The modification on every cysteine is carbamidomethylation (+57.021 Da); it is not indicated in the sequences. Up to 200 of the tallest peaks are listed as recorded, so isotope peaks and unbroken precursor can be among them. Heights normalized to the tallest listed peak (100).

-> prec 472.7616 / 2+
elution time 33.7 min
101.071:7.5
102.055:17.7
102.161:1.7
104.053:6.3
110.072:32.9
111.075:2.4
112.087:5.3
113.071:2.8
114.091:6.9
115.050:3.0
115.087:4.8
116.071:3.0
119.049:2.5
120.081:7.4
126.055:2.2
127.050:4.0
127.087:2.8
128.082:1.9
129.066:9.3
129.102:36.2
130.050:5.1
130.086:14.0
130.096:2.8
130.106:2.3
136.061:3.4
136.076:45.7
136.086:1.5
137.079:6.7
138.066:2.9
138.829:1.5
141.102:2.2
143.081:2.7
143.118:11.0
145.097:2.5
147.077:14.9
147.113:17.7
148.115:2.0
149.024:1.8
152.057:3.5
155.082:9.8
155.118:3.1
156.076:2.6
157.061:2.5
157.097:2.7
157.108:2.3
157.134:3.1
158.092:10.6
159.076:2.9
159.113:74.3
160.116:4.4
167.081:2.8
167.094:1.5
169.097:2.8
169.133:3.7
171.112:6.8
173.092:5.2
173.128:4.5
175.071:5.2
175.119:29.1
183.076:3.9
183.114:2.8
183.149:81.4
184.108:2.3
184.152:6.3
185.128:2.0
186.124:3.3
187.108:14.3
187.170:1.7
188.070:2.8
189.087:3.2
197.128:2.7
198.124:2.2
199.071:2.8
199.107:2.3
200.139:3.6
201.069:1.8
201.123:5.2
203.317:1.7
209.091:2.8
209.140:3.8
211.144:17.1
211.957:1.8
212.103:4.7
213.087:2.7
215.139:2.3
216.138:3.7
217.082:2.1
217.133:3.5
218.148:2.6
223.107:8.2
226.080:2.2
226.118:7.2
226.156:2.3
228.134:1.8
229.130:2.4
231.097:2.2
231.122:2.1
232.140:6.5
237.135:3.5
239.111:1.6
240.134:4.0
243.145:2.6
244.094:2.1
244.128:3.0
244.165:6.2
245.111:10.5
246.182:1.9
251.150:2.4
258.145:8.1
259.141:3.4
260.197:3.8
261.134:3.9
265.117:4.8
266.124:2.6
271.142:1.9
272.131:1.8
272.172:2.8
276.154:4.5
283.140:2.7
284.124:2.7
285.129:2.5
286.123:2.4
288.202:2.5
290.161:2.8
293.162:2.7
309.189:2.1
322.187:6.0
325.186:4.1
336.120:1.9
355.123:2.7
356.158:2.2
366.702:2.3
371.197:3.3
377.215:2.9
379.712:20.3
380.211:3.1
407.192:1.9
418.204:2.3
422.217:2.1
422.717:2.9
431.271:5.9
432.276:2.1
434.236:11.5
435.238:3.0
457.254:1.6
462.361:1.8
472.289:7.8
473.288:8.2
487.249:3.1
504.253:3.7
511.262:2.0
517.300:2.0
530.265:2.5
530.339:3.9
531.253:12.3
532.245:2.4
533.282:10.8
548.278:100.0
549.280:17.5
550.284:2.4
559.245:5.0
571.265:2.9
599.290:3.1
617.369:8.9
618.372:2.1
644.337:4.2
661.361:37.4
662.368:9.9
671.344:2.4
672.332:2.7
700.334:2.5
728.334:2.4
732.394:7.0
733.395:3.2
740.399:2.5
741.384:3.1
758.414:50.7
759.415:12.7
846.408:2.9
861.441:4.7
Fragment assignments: 175.119 y1+ +R | 377.215 y3+ +TT | 434.236 y4+ +G | 548.278 y5+ +N | 661.361 y6+ +I | 758.414 y7+ +P | 379.712 y7++ | 187.108 b2+ +SV | 157.108 y1-H2O+ | 158.092 y1-NH3+ | 259.141 y2-NH3+ | 530.265 y5-H2O+ | 531.253 y5-NH3+ | 644.337 y6-NH3+ | 740.399 y7-H2O+ | 741.384 y7-NH3+ | 371.197 y7-NH3++ | 169.097 b2-H2O+ | 159.113 a2+ | 325.186 internal-PIN | 112.087 R-NH3 immonium | 160.116 a2+ M+1 | 380.211 y7++ M+1 | 435.238 y4+ M+1 | 549.280 y5+ M+1 | 550.284 y5+ M+2 | 662.368 y6+ M+1 | 759.415 y7+ M+1
Peptide call: SVPINGTTR
Confidence: 0.99
Competing matches: none close
Modified residues: none
Formula: C39H69N13O14
Monoisotopic mass: 943.5087 Da
Backbone bonds with an ion: 6 of 8
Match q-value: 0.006

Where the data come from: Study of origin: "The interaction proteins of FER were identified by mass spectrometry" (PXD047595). organism=Arabidopsis thaliana. Experimental condition: genotype: FER-GFP transgenic; treatment: FER-GFP pull-down. Proteins were digested with trypsin. Fragmentation by HCD; spectra measured on Q Exactive Plus.